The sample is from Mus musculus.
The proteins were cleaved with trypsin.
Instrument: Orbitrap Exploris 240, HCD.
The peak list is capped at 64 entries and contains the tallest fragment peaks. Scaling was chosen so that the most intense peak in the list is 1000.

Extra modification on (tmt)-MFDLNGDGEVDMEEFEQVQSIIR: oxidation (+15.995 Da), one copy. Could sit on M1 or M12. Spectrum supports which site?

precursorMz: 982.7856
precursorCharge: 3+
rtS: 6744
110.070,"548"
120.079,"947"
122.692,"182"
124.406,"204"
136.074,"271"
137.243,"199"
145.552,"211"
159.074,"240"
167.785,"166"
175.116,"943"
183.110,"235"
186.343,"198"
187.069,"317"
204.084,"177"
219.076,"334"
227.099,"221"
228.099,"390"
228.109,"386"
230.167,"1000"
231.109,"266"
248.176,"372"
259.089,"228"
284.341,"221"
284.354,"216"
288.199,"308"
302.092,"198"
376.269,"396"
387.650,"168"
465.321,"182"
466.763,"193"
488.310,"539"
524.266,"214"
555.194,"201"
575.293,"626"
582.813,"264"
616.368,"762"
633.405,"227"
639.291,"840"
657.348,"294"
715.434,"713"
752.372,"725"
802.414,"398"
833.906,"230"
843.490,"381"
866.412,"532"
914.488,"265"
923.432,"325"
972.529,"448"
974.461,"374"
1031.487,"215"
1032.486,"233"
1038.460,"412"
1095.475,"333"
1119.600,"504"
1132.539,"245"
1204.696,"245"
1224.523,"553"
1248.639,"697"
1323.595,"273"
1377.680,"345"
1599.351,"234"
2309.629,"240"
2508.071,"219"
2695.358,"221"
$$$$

(tmt)-M(ox)FDLNGDGEVDMEEFEQVQSIIR, modified at M1. M1, not M12, is consistent with b3 at 639.291, b4 at 752.372 and b9 at 1224.523.

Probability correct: 99%
Annotation:
120.08: Imm-F
159.07: internal GE-CO
175.12: y1
187.07: internal GE
230.17: tag ion
259.09: internal EE
288.20: y2
302.09: internal DGE
488.31: y4
524.27: b2
575.29: b3-CH4SO
616.37: y5
639.29: b3
715.43: y6
752.37: b4
802.41: b5-CH4SO
843.49: y7
866.41: b5
923.43: b6
972.53: y8
974.46: b7-CH4SO
1031.49: b8-CH4SO
1032.49: b8-CH4SO 13C
1038.46: b7
1095.48: b8
1119.60: y9
1224.52: b9
1248.64: y10
1323.60: b10
1377.68: y11